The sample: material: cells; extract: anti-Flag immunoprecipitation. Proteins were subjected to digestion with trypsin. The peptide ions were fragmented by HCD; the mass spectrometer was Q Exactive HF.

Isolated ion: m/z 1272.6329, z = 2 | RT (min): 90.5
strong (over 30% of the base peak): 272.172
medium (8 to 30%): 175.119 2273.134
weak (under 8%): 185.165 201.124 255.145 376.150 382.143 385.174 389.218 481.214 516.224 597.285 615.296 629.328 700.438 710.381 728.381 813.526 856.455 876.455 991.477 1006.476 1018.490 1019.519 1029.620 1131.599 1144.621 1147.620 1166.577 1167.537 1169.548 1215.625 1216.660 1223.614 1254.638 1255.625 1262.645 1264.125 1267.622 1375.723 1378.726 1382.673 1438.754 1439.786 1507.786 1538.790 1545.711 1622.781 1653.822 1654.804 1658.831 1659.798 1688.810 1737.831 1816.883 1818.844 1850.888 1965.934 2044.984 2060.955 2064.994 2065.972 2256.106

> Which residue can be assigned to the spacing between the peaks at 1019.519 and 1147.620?
The spacing of 128.101 matches lysine (K), whose residue mass is 128.095.

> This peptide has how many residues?
21 residues.

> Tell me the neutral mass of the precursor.
M = (m/z − 1.00728) × 2 = 2543.251 Da.

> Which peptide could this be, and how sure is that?
VLGTEDLYDYIDKYNIELDPR
Estimated confidence: near certain

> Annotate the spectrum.
y2 272.172, y1 175.119, y10 1262.645, y13 1653.822, y9 1147.620, y12 1538.790, y14 1816.883, y8 1019.519, precursor-NH3++ 1264.125, y5 629.328, y11 1375.723, y7 856.455, b9 1006.476, b6 615.296, b14 1688.810, b6-H2O 597.285, y2-NH3 255.145, b17 2044.984, b10 1169.548, b7-H2O 710.381, a2 185.165, b7 728.381

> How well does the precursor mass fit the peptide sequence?
Since the calculated m/z is 1272.6289, the error works out to +3.2 ppm.

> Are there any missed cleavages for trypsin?
1 left uncut: after K13.

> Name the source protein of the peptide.
Casein kinase II subunit alpha (CSNK2A1, P68400), residues 248 to 268.